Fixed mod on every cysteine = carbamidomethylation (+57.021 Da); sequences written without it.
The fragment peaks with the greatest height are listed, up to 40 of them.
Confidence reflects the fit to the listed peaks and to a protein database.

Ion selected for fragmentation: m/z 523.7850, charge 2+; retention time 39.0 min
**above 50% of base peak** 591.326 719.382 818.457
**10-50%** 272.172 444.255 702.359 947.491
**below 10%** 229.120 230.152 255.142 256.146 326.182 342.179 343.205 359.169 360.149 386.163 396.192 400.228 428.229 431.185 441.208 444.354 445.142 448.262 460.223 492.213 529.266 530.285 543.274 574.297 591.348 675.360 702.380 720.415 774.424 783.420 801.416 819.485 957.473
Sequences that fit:
1. VEVQFTAPR | 99%
Modifications: none
Chemical formula: C47H75N13O14
Mass error: -0.2 ppm
Bond coverage: 7 of 8
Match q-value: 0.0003
What each peak is: y2 +PR at 272.17, y3 +A at 343.21, y4 +T at 444.26, y5 +F at 591.33, y6 +Q at 719.38, y7 +V at 818.46, y8 +E at 947.49, b2 +VE at 229.12, y2-NH3 at 255.14, y3-NH3 at 326.18, y5-NH3 at 574.30, y6-NH3 at 702.36, y7-NH3 at 801.42

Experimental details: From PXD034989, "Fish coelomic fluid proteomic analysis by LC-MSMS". Protein digestion was performed with trypsin. What were the spectra measured on? timsTOF Pro.